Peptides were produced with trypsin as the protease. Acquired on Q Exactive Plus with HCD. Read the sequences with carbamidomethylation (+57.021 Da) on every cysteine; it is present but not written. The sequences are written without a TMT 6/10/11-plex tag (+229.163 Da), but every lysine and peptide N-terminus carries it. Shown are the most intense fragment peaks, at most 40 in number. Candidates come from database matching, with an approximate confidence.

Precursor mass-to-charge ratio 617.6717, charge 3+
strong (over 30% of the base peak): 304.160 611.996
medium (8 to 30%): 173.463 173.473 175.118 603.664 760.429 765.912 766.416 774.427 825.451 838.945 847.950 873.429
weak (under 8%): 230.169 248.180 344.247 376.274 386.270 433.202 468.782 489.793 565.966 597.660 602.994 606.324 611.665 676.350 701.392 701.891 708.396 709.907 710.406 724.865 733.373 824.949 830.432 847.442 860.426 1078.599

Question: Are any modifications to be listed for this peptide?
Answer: None to report.

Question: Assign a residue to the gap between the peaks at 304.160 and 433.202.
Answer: The peaks are 129.042 apart, matching glutamate (E) with residue mass 129.043.

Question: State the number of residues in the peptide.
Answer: Residues: 13.

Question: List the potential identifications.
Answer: RNPQPRPLTEEER - 0.99

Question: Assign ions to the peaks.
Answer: precursor-NH3³⁺ at 612.00, y2 at 304.16, b11²⁺ at 774.43, y1 at 175.12, b12²⁺ at 838.95, y7 at 873.43, b11-NH3²⁺ 13C at 766.42, b11-NH3²⁺ at 765.91, b6²⁺ at 489.79, b10²⁺ 13C at 710.41, b10²⁺ at 709.91, precursor-H2O³⁺ at 611.67, intact tag at 230.17, y12²⁺ at 733.37, b10-NH3²⁺ 13C at 701.89, b12-NH3²⁺ at 830.43, b10-NH3²⁺ at 701.39, y11²⁺ at 676.35, b1 at 386.27, b4-NH3 at 708.40, y12-NH3²⁺ at 724.87, y3 at 433.20

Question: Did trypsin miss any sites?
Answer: Number missed: 1, directly after R1.

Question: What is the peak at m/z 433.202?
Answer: The peak at m/z 433.202 is the ion y3, which here means the last 3 residues (EER), charge 1+.

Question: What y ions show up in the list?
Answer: y1, y2, y3, y7, y11 and y12.